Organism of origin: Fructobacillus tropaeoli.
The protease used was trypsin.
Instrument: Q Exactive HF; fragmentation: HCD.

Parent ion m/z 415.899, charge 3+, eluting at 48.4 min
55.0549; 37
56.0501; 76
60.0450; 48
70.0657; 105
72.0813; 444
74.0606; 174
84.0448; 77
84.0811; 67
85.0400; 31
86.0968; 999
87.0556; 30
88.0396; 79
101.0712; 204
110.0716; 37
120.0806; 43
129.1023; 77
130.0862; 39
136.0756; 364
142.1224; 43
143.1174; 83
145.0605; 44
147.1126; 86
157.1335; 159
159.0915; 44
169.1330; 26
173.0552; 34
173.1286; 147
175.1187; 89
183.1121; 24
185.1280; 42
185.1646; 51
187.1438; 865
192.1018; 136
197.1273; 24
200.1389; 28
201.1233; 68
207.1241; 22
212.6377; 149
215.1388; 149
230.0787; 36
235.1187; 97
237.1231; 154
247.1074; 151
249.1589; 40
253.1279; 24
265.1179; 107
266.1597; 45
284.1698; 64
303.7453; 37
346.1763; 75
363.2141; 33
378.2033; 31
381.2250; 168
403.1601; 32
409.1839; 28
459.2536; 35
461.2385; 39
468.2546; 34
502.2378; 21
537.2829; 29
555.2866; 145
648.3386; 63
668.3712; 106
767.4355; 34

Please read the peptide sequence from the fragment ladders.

Precursor record: m/z 415.899 | charge 3+ | neutral mass 1244.675 Da.

Series: y; read from: C-terminus; start: water plus a proton (19.018):
y1 147.1126: +128.0948 = K
y2 284.1698: +137.0572 = H
y3 381.2250: +97.0552 = P
y4 468.2546: +87.0296 = S
y5 555.2866: +87.0320 = S
y6 668.3712: +113.0846 = L/I
y7 767.4355: +99.0643 = V
Intact peptide (MH+) less the final y ion: 478.25 = a gap, left open

Here is the b series, read from the N-terminus and starting from a proton (1.007):
b2 215.1388: +214.1315 = a gap that fits L/I + T (order open)
b3 378.2033: +163.0645 = Y

From b 378.2033, y 767.4355 and the neutral mass: 101.05 = T

Sequence with mass gaps: [214.1315 Da]YTVLSSPHK. Mass does not tell L from I, so L stands for either.

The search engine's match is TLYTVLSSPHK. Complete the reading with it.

TL accounts for the 214.1315 gap (calc. 214.132).
Calculated mass 1244.676 Da; observed 1244.675 Da.

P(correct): 0.99
Matched peaks: 86.10 -> immonium L/I, 187.14 -> a2, 72.08 -> immonium V, 136.08 -> immonium Y, 74.06 -> y1^2, 381.23 -> y3, 237.12 -> int YT-CO, 247.11 -> int YT-H2O, 215.14 -> b2, 173.13 -> int TV-CO, 555.29 -> y5, 265.12 -> int YT, 668.37 -> y6, 70.07 -> immonium P, 235.12 -> int PH, 147.11 -> y1, 129.10 -> y1-H2O, 201.12 -> int TV, 84.08 -> immonium K-NH3, 284.17 -> y2, 60.05 -> immonium S, 266.16 -> y2-H2O, 130.09 -> y1-NH3, 461.24 -> b4-H2O, 110.07 -> immonium H, 468.25 -> y4, 767.44 -> y7, 363.21 -> y3-H2O, 378.20 -> b3, 537.28 -> y5-H2O, 409.18 -> int SSPH, 183.11 -> int TV-H2O, 197.13 -> b2-H2O, 207.12 -> int PH-CO